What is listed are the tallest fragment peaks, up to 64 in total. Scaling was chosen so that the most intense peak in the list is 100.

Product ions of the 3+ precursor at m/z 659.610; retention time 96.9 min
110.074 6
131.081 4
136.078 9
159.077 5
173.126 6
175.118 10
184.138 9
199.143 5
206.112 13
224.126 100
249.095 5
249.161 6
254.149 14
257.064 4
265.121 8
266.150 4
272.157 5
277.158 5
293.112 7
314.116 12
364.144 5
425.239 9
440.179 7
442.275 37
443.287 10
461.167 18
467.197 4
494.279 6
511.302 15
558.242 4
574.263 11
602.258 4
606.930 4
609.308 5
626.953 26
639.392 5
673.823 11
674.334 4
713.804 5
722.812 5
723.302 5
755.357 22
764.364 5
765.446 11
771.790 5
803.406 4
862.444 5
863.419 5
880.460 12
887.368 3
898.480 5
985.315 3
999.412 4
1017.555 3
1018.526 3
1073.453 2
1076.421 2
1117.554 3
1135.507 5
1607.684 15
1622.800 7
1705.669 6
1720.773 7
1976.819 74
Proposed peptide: ASLYEAEHDGS(+79.97)KS(+79.97)PVAR, 99%
PTMs: phosphorylation on S11 and phosphorylation on S13; Monoisotopic mass: 1975.8078 Da; Matched intensity: 40%; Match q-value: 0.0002; Observed mass: 1975.808 Da; Order taken from the database: A1-S2, E5-H8, D9-G10, S11-S13, P14-A16
Assignments: 1976.819 prec, 442.275 y4, 626.953 prec-H3PO4+++, 1607.684 y14-H3PO4, 511.302 y5-H3PO4, 254.149 b3-H2O, 175.118 y1, 136.078 immonium Y, 1720.773 y15-H3PO4, 1705.669 y14, 110.074 immonium H, 639.392 y6-H3PO4, 722.812 y13-H3PO4++, 159.077 b2, 272.157 b3, 771.790 y13++, 863.419 y8-H3PO4, 131.081 a2, 1073.453 b10, 1076.421 y9

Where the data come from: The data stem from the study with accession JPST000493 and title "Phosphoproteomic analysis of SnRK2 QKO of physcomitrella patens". The study looks for phosphoproteins that act downstream of SnRK2 protein kinases in abscisic acid (ABA) signalling in the moss Physcomitrella patens. Phosphoproteomes of a SnRK2 quadruple knockout mutant were measured by label-free LC-MS/MS, presumably alongside wild type. Sample conditions: organism: Physcomitrella patens. Digest: trypsin. Source instrument: TripleTOF 5600.